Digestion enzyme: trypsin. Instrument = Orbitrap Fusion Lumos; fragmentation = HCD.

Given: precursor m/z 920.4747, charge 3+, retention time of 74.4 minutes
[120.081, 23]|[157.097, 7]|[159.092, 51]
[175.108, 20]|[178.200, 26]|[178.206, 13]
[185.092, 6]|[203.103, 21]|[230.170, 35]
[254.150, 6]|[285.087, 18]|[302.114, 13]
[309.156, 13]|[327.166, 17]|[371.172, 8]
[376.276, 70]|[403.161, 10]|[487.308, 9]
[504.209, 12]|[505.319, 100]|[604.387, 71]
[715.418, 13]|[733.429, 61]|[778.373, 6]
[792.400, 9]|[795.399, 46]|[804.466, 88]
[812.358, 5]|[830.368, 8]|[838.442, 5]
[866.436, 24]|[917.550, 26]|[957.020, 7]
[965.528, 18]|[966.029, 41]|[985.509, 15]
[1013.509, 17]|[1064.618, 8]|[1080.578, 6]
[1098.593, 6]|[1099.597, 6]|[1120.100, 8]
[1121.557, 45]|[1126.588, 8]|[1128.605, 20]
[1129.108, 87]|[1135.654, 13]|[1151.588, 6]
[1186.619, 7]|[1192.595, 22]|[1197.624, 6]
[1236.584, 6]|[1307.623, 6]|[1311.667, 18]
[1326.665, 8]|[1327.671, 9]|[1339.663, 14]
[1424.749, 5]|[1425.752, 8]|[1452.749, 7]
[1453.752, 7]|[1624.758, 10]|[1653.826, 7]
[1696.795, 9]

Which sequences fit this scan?
  TTWDPTQPPRDLTDAFLAEVEK(+229.16)	99%

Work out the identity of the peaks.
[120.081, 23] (immonium F)|[157.097, 7] (none)|[159.092, 51] (immonium W)
[175.108, 20] (a2)|[178.200, 26] (none)|[178.206, 13] (none)
[185.092, 6] (b2-H2O)|[203.103, 21] (b2)|[230.170, 35] (cleaved tag)
[254.150, 6] (none)|[285.087, 18] (none)|[302.114, 13] (internal WD)
[309.156, 13] (internal PTQ-H2O)|[327.166, 17] (internal PTQ)|[371.172, 8] (b3-H2O)
[376.276, 70] (y1)|[403.161, 10] (internal TWD)|[487.308, 9] (y2-H2O)
[504.209, 12] (b4)|[505.319, 100] (y2)|[604.387, 71] (y3)
[715.418, 13] (y4-H2O)|[733.429, 61] (y4)|[778.373, 6] (none)
[792.400, 9] (none)|[795.399, 46] (none)|[804.466, 88] (y5)
[812.358, 5] (b7-H2O)|[830.368, 8] (b7)|[838.442, 5] (none)
[866.436, 24] (none)|[917.550, 26] (y6)|[957.020, 7] (y15-NH3++)
[965.528, 18] (y15++)|[966.029, 41] (none)|[985.509, 15] (none)
[1013.509, 17] (none)|[1064.618, 8] (y7)|[1080.578, 6] (none)
[1098.593, 6] (none)|[1099.597, 6] (none)|[1120.100, 8] (y18-NH3++)
[1121.557, 45] (none)|[1126.588, 8] (none)|[1128.605, 20] (y18++)
[1129.108, 87] (none)|[1135.654, 13] (y8)|[1151.588, 6] (none)
[1186.619, 7] (none)|[1192.595, 22] (none)|[1197.624, 6] (none)
[1236.584, 6] (none)|[1307.623, 6] (none)|[1311.667, 18] (none)
[1326.665, 8] (none)|[1327.671, 9] (none)|[1339.663, 14] (none)
[1424.749, 5] (none)|[1425.752, 8] (none)|[1452.749, 7] (none)
[1453.752, 7] (none)|[1624.758, 10] (b14)|[1653.826, 7] (none)
[1696.795, 9] (none)

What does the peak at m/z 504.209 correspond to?
mz=504.209; ion=b4; description=the first 4 residues (TTWD), charge 1+